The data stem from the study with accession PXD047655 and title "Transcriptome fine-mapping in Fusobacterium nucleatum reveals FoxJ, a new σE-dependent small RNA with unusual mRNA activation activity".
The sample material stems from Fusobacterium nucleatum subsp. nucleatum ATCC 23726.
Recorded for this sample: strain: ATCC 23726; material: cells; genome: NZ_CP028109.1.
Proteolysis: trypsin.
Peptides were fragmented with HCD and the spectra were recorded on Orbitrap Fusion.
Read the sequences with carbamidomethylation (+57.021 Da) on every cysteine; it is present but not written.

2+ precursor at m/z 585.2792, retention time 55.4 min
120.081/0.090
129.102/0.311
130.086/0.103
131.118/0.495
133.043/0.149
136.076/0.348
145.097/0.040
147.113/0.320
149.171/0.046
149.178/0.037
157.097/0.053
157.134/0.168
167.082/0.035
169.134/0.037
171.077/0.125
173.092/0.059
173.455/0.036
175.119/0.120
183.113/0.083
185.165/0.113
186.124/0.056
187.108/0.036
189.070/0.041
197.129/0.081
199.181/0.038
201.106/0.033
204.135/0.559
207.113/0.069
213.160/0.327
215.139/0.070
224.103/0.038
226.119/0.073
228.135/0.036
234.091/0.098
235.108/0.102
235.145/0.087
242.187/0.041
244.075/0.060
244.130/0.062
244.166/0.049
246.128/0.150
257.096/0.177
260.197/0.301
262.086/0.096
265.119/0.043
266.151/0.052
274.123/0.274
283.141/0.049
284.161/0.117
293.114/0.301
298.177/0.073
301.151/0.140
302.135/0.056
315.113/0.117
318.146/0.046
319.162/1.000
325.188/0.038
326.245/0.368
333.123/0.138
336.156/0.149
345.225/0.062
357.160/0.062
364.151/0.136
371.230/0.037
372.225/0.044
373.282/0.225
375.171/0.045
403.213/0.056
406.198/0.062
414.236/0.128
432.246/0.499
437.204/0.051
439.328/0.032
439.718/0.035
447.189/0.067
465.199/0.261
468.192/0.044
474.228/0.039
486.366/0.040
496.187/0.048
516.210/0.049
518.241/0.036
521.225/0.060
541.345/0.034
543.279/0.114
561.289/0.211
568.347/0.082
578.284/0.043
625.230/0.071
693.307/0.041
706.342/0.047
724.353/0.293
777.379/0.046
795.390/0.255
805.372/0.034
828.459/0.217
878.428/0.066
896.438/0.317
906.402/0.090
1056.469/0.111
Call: ICTAYEIDGK
Posterior probability: 99%
Modifications: only the fixed ones; Calculated mass: 1168.5434 Da; Mass error: +0.4 ppm; Matched intensity: 57%; Bonds covered: 9 of 9; Source protein: Adenylosuccinate synthetase (purA, O68581); Protein positions: 341-350; Protein's organism: Fusobacterium nucleatum; Observed mass: 1168.544 Da; Order not fixed by the main ion series: none
Interpreted peaks: y3 at 319.162, y2 at 204.135, y4 at 432.246, immonium Y at 136.076, y1 at 147.113, y8 at 896.438, y1-H2O at 129.102, YE internal at 293.114, y6 at 724.353, b2 at 274.123, y7 at 795.390, y5 at 561.289, a2 at 246.128, immonium C(cam) at 133.043, TAY internal at 336.156, y3-H2O at 301.151, CTA internal at 333.123, y4-H2O at 414.236, CTA-H2O internal at 315.113, y5-H2O at 543.279, y9 at 1056.469, y1-NH3 at 130.086, AY internal at 235.108, CT-CO internal at 234.091, CT internal at 262.086, AY-CO internal at 207.113, y8-H2O at 878.428, b3-H2O at 357.160, YEI internal at 406.198, CT-H2O internal at 244.075, YEID internal at 521.225, TA internal at 173.092, y2-H2O at 186.124, y3-NH3 at 302.135, CTAY internal at 496.187, y6-H2O at 706.342, y7-H2O at 777.379, TAY-H2O internal at 318.146, b3 at 375.171, YE-CO internal at 265.119, TA-CO internal at 145.097, y2-NH3 at 187.108, y8-H2O^2+ at 439.718
Likely also present: TDFTDEDGIR [z=2] - y1 at 175.119, y3 at 345.225, b3 at 364.151, b4 at 465.199, y7 at 805.372